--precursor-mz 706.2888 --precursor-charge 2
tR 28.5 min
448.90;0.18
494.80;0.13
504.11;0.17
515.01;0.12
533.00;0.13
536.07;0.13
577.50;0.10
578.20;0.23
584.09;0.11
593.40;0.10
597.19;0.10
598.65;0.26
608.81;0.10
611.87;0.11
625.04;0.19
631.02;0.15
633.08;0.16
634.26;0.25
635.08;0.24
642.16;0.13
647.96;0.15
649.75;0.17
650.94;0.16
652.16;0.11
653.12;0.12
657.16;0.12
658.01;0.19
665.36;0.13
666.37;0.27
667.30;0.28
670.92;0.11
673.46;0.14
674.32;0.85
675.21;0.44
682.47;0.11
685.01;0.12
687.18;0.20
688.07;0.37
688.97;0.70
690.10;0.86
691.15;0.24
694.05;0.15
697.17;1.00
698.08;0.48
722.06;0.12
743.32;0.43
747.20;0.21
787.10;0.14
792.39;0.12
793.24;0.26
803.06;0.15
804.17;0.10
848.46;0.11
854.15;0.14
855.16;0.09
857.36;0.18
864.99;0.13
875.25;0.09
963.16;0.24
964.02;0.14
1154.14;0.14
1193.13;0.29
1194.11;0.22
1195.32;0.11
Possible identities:
* M(+15.99)AN(+0.98)DC(+57.02)IGEEVEK (95%)
Mass error: -0.9 ppm; Intensity explained: 28%; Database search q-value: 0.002; Stretches of unproven order: M1-A2, N3-D4, E9-K12
Annotated peaks: 504.11 [y4], 633.08 [y5], 690.10 [y6], 803.06 [y7], 963.16 [y8], 1193.13 [y10], 597.19 [y10^2], 448.90 [b4], 608.81 [b5], 722.06 [b6], 697.17 [precursor-H2O^2], 691.15 [y6 isotope], 964.02 [y8 isotope], 1194.11 [y10 isotope]

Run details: The enzyme used for digestion was trypsin. How were the ions fragmented? By CID. MS2 resolution: low (0.5 m/z tolerance).